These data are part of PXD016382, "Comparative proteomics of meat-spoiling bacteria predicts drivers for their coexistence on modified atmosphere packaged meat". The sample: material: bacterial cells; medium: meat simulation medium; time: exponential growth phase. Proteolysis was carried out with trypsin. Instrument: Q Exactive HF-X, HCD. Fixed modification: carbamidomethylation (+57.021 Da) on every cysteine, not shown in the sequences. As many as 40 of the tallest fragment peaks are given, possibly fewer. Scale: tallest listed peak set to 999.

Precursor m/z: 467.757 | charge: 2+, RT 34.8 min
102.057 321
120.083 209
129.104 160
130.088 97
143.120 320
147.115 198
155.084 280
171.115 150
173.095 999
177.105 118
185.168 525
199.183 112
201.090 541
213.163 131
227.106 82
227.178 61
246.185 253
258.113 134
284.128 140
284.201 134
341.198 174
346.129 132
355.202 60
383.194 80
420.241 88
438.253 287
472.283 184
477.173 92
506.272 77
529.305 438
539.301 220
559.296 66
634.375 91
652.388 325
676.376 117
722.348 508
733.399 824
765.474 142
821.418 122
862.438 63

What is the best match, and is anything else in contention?
LVSEEMVK
Reliability: firm

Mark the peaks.
y1 = 147.115, y2 = 246.185, y4 = 506.272, y6 = 722.348, y7 = 821.418, b2 = 213.163, y1-H2O = 129.104, y1-NH3 = 130.088, a2 = 185.168, int(SEE) = 346.129, int(SEEM) = 477.173, imm. E = 102.057
Probable co-eluting peptide: AEGFGPEVK (2+), giving b2 = 201.090, b3 = 258.113, y4 = 472.283, y5 = 529.305, y6 = 676.376, y7 = 733.399, y8 = 862.438